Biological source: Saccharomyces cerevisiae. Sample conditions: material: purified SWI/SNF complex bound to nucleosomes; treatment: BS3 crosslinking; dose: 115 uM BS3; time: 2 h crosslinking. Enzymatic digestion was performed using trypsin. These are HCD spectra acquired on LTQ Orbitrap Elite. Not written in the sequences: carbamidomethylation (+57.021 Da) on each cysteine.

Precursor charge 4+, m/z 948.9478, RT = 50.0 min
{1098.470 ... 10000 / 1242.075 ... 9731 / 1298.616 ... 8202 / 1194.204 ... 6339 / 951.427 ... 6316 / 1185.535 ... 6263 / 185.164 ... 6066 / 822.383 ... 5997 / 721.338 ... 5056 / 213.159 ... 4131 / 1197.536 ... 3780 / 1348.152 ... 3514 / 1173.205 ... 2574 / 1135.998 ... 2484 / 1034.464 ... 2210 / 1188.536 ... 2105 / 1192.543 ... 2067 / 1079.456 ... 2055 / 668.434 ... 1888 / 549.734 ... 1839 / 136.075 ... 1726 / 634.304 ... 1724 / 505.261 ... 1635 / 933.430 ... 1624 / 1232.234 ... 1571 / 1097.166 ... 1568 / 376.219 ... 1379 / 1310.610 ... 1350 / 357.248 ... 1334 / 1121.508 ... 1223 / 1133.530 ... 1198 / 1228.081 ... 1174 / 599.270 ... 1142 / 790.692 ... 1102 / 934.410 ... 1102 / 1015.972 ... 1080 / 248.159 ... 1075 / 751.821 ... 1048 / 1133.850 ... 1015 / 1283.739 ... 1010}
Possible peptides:
1. VLYQSNATHDEDEFIVQHDQILVM[Oxidation]ETSEEQTK (99%)
Modified residues: oxidation on M24; Chemical formula: C162H250N42O61S; Theoretical neutral mass: 3791.7472 Da; Intensity explained: 81%; Bond coverage: 15 of 31; Protein match: SWI/SNF global transcription activator complex subunit SWP82 (SWP82, P43554); Measured neutral mass: 3791.762 Da
Ion assignments: {"1098.470": "y9+", "1242.075": "b21++", "1298.616": "b22++", "1194.204": "y30+++", "951.427": "y8+", "1185.535": "b20++", "185.164": "a2+", "822.383": "y7+", "721.338": "y6+", "213.159": "b2+", "1197.536": "y10+", "1348.152": "b23++", "1034.464": "y9-CH4SO+", "549.734": "y9++", "136.075": "imm. Y", "634.304": "y5+", "505.261": "y4+", "1097.166": "y28+++", "376.219": "b3+", "1310.610": "y11+", "1121.508": "b19++", "1133.530": "y10-CH4SO+", "599.270": "y10++", "790.692": "b20+++", "934.410": "y8-NH3+", "248.159": "y2+", "751.821": "b13++"}